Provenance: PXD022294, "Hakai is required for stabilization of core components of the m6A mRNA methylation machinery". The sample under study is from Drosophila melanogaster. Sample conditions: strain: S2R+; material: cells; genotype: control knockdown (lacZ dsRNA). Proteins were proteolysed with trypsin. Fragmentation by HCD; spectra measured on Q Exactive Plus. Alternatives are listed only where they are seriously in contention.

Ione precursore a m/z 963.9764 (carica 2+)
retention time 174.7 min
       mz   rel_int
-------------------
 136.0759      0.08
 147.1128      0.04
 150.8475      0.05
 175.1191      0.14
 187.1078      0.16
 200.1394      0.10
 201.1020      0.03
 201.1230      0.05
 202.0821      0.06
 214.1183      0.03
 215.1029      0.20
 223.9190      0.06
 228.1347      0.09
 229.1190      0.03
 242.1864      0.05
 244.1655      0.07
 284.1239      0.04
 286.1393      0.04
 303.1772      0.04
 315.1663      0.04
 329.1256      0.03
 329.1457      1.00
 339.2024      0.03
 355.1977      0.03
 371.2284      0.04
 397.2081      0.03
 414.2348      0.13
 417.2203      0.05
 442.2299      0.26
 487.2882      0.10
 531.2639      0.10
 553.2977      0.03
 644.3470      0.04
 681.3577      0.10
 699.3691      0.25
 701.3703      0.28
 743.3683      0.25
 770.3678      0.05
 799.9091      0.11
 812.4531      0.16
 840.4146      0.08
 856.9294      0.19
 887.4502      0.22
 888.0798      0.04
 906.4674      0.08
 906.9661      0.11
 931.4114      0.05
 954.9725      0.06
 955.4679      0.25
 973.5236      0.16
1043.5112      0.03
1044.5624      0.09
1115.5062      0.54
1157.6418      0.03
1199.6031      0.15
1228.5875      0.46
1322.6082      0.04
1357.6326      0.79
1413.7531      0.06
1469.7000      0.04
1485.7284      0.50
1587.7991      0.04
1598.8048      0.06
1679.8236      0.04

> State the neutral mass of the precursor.
1925.938 Da; that is (m/z − 1.00728) times 2.

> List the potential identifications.
DVNIKEIC[Nethylmaleimide]WGLNNQR
Confidence in the match: 99%

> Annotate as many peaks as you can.
  329.1457 b3
  1357.6326 y10
  1115.5062 y8
  1485.7284 y11
  1228.5875 y9
  701.3703 y6
  442.2299 b4
  699.3691 b6
  955.4679 parent-NH3 2+
  743.3683 y11 2+
  887.4502 y7
  215.1029 b2
  856.9294 y13 2+
  187.1078 a2
  812.4531 b7
  175.1191 y1
  414.2348 a4
  906.9661 y14 2+ iso1
  799.9091 y12 2+
  200.1394 NI-CO internal
  531.2639 y4
  681.3577 b6-H2O
  228.1347 NI internal
  906.4674 y14 2+
  1598.8048 y12
  954.9725 parent-H2O 2+
  417.2203 y3
  242.1864 IK internal
  371.2284 IKE internal
  644.3470 y5
  303.1772 y2
  214.1183 VN internal
  553.2977 b5-NH3

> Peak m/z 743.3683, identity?
Peak at m/z 743.3683, assigned y11 2+: the last 11 residues (KEICWGLNNQR), charge 2+.

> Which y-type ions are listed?
y1, y2, y3, y4, y5, y6, y7, y8, y9, y10, y11, y12, y13 and y14.

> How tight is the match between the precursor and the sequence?
The deviation from the calculated m/z of 963.9782 is -1.8 ppm.

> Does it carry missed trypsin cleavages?
1 in total, after K5.